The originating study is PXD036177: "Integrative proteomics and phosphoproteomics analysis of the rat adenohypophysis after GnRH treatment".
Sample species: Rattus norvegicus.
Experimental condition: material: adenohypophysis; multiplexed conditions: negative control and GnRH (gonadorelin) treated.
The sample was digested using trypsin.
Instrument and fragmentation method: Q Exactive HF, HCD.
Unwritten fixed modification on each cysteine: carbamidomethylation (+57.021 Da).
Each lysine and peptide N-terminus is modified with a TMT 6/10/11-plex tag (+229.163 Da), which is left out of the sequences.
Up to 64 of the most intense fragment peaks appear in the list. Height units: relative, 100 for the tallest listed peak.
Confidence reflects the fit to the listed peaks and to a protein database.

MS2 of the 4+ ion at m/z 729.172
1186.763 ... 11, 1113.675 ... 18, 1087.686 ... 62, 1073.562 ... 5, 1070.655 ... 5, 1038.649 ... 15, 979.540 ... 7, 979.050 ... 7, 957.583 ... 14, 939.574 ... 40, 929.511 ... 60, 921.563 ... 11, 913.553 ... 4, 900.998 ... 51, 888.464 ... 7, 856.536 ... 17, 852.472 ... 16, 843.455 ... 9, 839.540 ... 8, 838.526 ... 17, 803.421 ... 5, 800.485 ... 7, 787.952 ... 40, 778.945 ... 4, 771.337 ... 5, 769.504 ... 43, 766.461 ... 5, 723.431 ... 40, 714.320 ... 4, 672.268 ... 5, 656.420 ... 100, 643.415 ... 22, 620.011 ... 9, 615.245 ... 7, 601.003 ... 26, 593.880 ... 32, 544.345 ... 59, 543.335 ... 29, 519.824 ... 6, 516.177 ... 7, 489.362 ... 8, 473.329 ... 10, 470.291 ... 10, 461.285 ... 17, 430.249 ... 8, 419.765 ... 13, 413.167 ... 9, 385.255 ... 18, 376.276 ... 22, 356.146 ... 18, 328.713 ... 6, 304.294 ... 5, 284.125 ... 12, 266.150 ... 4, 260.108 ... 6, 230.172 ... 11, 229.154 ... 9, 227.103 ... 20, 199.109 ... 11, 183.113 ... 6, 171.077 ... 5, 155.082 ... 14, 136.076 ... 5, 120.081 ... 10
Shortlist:
  AELLISTVGPEECVVPFLTRPK (confidence 99%)
PTMs: only the fixed ones
Intensity explained: 83%
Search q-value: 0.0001
Neutral mass: 2912.659 Da
Residues whose order the peaks leave open: A1-E2, P16-R20
Assignments: 376.276 = y1; 473.329 = y2; 1087.686 = y7; 544.345 = y7²⁺; 1186.763 = y8; 593.880 = y8²⁺; 643.415 = y9²⁺; 723.431 = y10²⁺; 787.952 = y11²⁺; 852.472 = y12²⁺; 900.998 = y13²⁺; 601.003 = y13³⁺; 929.511 = y14²⁺; 620.011 = y14³⁺; 979.050 = y15²⁺; 430.249 = b2; 543.335 = b3; 656.420 = b4; 769.504 = b5; 856.536 = b6; 957.583 = b7; 1113.675 = b9; 1070.655 = y7-NH3; 778.945 = y11-H2O²⁺; 838.526 = b6-H2O; 939.574 = b7-H2O; 1038.649 = b8-H2O; 155.082 = int GP; 199.109 = int PE-CO; 227.103 = int PE; 260.108 = int CV; 284.125 = int GPE; 356.146 = int PEE; 413.167 = int GPEE; 516.177 = int PEEC; 615.245 = int PEECV; 714.320 = int PEECVV; 120.081 = imm. F; 230.172 = intact tag